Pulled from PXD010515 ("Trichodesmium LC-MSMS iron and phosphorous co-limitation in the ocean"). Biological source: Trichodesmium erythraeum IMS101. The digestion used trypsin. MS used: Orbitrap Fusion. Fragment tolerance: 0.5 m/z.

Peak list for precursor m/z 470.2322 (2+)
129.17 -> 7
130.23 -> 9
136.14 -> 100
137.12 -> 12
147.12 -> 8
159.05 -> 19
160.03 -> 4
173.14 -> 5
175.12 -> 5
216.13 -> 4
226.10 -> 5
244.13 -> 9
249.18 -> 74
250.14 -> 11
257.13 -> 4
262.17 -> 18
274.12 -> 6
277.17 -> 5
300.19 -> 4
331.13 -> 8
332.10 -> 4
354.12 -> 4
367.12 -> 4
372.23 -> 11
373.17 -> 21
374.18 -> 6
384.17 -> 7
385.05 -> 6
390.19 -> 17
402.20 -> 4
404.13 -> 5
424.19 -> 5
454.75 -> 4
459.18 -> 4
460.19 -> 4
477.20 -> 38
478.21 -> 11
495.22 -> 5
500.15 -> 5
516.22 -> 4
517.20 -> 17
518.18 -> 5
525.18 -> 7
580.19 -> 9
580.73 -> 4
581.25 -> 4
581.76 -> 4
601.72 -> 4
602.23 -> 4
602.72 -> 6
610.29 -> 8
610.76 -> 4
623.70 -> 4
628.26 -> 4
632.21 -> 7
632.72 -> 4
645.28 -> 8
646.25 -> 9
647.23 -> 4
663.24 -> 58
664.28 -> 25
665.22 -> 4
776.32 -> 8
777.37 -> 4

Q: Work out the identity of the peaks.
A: 147.12 (y1 +K) | 262.17 (y2 +D) | 390.19 (y3 +Q) | 477.20 (y4 +S) | 663.24 (y5 +W) | 277.17 (b2 +YI) | 129.17 (y1-H2O) | 244.13 (y2-H2O) | 372.23 (y3-H2O) | 373.17 (y3-NH3) | 459.18 (y4-H2O) | 460.19 (y4-NH3) | 645.28 (y5-H2O) | 646.25 (y5-NH3) | 249.18 (a2) | 776.32 (y6 or b6-NH3) | 159.05 (imm(W)) | 374.18 (y3-NH3 M+1) | 478.21 (y4 M+1) | 647.23 (y5-NH3 M+1) | 664.28 (y5 M+1)

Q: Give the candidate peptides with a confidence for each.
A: YIWSQDK
Match probability: 99%

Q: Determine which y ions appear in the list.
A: y1, y2, y3, y4 and y5.

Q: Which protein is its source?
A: DUF2231 domain-containing protein (Tery_0279, Q119R3), residues 141 to 147.